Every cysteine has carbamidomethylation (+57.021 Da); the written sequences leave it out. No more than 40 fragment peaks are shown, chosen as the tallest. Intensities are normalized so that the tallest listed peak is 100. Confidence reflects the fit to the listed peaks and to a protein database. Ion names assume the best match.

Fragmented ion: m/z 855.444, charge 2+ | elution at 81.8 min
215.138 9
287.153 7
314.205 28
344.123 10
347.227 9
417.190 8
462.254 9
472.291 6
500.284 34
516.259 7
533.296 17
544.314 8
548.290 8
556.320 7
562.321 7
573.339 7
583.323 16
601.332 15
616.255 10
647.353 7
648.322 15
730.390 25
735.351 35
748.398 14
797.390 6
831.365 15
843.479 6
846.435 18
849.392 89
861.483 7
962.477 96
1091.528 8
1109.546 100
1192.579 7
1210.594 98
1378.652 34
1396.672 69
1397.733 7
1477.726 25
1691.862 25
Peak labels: y3 = 347.227, y4 = 462.254, y5 = 533.296, y6 = 648.322, y7 = 735.351, y8 = 849.392, y9 = 962.477, y10 = 1109.546, y11 = 1210.594, y12 = 1396.672, b2 = 215.138, b3 = 314.205, b4 = 500.284, b5 = 601.332, b6 = 748.398, b7 = 861.483, y5-17 = 516.259, y10-18 = 1091.528, y11-18 = 1192.579, y12-18 = 1378.652, y13-18 = 1477.726, b5-18 = 583.323, b6-18 = 730.390, b7-18 = 843.479, a4 = 472.291, a5 = 573.339, precursor-18^2+ = 846.435
Proposed peptides:
1. TLVWTFINSDADLSK, 99%
Matched intensity: 86%; Precursor neutral mass: 1708.873 Da; Residues whose order the peaks leave open: T1-L2, L13-K15

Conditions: Whole fluids stacked on NuPAGE gel and in-gel trypsin digested; HPLC fractions digested in solution. nanoLC on Aurora C18 column with 120 min (fluids) or 40 min (fractions) gradient, timsTOF Pro PASEF DDA. Digest: trypsin. Acquisition instrument: timsTOF Pro.